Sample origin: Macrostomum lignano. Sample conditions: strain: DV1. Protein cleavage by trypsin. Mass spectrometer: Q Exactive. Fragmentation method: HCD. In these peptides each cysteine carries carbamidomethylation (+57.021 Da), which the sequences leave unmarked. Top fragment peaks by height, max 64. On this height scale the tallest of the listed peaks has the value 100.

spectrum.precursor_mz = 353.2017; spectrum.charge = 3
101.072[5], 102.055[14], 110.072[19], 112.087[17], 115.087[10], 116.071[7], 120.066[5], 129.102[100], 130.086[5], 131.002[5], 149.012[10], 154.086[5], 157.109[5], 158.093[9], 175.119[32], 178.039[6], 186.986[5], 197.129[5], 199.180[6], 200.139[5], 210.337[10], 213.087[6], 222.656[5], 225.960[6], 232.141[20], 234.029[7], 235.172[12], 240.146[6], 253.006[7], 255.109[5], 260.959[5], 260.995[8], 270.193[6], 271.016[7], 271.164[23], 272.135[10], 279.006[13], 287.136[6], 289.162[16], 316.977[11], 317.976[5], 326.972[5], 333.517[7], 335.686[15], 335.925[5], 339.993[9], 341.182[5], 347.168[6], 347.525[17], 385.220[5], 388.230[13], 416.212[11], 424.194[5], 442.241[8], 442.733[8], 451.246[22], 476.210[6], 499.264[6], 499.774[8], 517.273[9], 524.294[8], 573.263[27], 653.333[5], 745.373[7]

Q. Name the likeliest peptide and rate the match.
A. RLRDEVNR - high

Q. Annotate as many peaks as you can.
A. imm. E (102.055); imm. R-NH3 (112.087); y1-H2O (157.109); y1-NH3 (158.093); y1 (175.119); b2 (270.193); b4++ (271.164); y2-NH3 (272.135); y2 (289.162); b5++ (335.686); prec-NH3+++ (347.525); b6++ (385.220); y3 (388.230); b7++ (442.241); y7-NH3++ (442.733); y7++ (451.246); y4-H2O (499.264); y4 (517.273); b4-NH3 (524.294); b5-NH3 (653.333)

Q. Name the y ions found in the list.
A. y1, y2, y3, y4 and y7.